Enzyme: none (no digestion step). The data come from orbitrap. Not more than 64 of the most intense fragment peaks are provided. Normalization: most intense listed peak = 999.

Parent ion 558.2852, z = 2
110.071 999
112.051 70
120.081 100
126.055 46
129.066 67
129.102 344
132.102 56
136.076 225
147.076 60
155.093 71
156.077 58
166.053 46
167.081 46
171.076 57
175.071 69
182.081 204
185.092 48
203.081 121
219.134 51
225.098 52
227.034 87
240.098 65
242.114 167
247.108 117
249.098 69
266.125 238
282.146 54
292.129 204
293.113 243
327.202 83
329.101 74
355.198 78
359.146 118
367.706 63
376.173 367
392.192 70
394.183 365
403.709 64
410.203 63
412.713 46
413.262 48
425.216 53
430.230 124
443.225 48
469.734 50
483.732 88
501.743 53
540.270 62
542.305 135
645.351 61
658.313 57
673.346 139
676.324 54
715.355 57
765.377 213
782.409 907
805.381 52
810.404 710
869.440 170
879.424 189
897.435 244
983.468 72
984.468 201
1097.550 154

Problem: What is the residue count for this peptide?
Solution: Residue count: 9.

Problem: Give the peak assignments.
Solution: {"132.102": "y1", "219.134": "y2", "443.225": "y4", "413.262": "b3", "542.305": "b4", "673.346": "b5", "810.404": "b6", "897.435": "b7", "984.468": "b8", "425.216": "y4-18", "879.424": "b7-18", "483.732": "b8-18^2", "645.351": "a5", "782.409": "a6", "869.440": "a7", "110.071": "imm(H)"}

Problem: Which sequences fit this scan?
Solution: RQKEMHSSL (99%)

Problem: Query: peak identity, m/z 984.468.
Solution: Identity of m/z 984.468: b8 - the first 8 residues (RQKEMHSS), charge 1+.

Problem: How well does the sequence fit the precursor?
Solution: With a calculated m/z of 558.2849, the error comes to +0.5 ppm.